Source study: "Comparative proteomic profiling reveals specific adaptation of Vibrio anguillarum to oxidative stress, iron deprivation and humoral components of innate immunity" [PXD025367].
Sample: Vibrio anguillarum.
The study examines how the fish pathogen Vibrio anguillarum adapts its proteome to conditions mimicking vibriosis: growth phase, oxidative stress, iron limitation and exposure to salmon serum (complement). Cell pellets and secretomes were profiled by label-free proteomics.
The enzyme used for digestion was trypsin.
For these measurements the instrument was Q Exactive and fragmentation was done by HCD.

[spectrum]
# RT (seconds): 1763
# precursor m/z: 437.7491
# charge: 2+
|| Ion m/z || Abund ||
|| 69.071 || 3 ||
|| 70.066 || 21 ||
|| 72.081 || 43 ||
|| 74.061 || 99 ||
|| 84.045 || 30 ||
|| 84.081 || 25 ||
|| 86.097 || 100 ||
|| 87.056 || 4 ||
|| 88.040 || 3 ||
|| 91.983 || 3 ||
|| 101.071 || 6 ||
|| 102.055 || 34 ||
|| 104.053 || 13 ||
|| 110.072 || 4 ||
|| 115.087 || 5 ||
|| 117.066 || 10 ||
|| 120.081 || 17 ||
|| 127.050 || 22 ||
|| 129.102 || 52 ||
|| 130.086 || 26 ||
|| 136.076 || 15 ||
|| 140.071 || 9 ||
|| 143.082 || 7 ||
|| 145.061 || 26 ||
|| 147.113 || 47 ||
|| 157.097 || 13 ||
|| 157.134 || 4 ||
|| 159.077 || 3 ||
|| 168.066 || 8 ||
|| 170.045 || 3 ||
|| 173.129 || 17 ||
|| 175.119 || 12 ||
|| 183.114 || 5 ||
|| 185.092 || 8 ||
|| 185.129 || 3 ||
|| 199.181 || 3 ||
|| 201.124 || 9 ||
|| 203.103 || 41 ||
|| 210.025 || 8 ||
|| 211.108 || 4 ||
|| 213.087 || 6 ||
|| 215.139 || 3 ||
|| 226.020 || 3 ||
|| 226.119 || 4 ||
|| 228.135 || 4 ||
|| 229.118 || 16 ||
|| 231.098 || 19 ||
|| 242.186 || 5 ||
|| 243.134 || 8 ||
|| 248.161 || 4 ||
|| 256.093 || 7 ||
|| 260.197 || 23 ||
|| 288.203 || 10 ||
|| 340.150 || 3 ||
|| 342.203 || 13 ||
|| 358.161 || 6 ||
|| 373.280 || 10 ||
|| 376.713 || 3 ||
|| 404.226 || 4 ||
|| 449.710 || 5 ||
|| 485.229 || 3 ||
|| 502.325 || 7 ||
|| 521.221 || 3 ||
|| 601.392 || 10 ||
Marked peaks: 147.113 y1 +K; 260.197 y2 +L; 373.280 y3 +L; 502.325 y4 +E; 601.392 y5 +V; 145.061 b1 +[Carbamyl]-T; 129.102 y1-H2O; 130.086 y1-NH3; 242.186 y2-H2O; 256.093 b2-H2O; 117.066 a1; 340.150 internal EVE-H2O; 342.203 internal VEL; 358.161 internal EVE; 72.081 immonium V; 74.061 immonium T; 84.045 immonium E-H2O; 84.081 immonium K-NH3; 86.097 immonium L/I; 102.055 immonium E
Peptide: [Carbamyl]-TEVELLK
Certainty: 0.90
Mods: carbamylation on the N-terminus
Mass error: +3.3 ppm
Cleavages seen: 6 of 6
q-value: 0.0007
Protein: DNA-directed RNA polymerase subunit alpha (rpoA, A0A191W6H6)
Residues: 286-292
Species: Vibrio anguillarum